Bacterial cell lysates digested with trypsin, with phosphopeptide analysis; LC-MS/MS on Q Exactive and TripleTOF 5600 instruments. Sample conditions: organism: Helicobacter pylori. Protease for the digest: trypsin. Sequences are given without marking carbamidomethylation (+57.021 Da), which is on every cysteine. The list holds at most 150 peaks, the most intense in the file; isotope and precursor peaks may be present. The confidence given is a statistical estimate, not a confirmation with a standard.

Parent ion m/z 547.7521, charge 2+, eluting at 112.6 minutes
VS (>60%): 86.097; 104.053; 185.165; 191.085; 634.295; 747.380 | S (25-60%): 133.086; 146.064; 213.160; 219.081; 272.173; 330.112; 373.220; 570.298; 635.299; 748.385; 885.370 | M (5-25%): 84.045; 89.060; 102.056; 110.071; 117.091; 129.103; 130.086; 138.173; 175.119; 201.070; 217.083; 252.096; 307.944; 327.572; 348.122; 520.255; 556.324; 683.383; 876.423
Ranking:
1. MSELNM[Oxidation]TPR, probability 0.99
Calculated monoisotopic mass: 1093.4896 Da | Backbone bonds with an ion: 7 of 8 | Organism: Helicobacter pylori | Precursor neutral mass: 1093.490 Da
Fragment annotation: imm(M) 104.05, y5 634.30, imm(L/I) 86.10, a2 191.09, y6 747.38, b3-H2O 330.11, b2 219.08, y5 iso1 635.30, y5-CH4SO 570.30, y3 373.22, y2 272.17, y6 iso1 748.39, y7 876.42, imm(E-H2O) 84.05, b3 348.12, b2-H2O 201.07, imm(E) 102.06, y6-CH4SO 683.38, y1 175.12, internal SE 217.08, y4 520.26